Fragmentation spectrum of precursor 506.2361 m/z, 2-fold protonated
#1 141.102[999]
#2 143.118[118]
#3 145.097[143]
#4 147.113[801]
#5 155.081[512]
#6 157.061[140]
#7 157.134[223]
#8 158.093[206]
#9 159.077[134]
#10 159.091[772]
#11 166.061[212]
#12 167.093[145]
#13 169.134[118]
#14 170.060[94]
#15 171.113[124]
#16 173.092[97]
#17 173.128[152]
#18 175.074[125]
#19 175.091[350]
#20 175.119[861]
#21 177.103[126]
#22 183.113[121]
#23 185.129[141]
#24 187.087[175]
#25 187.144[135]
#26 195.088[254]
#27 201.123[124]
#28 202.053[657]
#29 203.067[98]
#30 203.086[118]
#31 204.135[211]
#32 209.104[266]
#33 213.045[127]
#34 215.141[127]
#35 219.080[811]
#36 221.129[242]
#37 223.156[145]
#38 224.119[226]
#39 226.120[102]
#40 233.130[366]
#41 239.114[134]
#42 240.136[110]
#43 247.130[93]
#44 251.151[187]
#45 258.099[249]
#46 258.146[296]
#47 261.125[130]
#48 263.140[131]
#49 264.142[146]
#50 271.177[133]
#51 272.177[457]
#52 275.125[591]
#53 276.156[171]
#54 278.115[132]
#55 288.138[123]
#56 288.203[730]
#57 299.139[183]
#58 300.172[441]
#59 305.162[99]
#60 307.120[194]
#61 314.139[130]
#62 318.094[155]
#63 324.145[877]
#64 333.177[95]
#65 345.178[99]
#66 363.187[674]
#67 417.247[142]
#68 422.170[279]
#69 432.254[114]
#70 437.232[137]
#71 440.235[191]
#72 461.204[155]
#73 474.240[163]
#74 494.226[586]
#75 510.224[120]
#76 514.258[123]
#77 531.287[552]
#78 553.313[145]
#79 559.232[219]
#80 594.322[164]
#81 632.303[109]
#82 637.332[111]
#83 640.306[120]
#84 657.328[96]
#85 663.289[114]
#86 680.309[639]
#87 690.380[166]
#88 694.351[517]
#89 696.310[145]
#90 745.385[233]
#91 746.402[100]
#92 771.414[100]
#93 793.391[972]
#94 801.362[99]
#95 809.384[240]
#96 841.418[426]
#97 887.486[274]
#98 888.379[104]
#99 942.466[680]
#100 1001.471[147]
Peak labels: 147.113 = y1 +K; 276.156 = y2 +E; 363.187 = y3 +S; 494.226 = y4 +M; 680.309 = y5 +W; 793.391 = y6 +L; 219.080 = b2 +AM(ox); 258.146 = y2-18; 345.178 = y3-18; 155.081 = b2-64; 801.362 = b7-64; 474.240 = prec-64^2; 159.091 = imm(W)
Peptide call: AM(ox)LWMSEK - high
Elemental formula: C44H70N10O13S2 | Calculated mass: 1010.4565 Da | Error: +1.1 ppm | Explained intensity: 25% | Backbone bonds with an ion: 6 of 7 | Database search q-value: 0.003 | Source protein: ATP-dependent 6-phosphofructokinase, liver type (Pfkl, P30835) | Protein positions: 682-689 | Organism: Rattus norvegicus | Order taken from the database: A1-M2

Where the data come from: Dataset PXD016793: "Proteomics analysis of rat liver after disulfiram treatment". The sample was taken from Rattus norvegicus. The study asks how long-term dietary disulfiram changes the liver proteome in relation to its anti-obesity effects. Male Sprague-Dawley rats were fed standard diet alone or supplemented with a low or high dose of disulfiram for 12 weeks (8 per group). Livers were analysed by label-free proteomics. Experimental condition: strain: Sprague-Dawley; material: liver; treatment: disulfiram; dose: 100 mg/kg body weight; medium: standard diet; time: 12 weeks. The protein sample was treated with trypsin for digestion. Acquisition details: instrument Q Exactive, fragmentation HCD.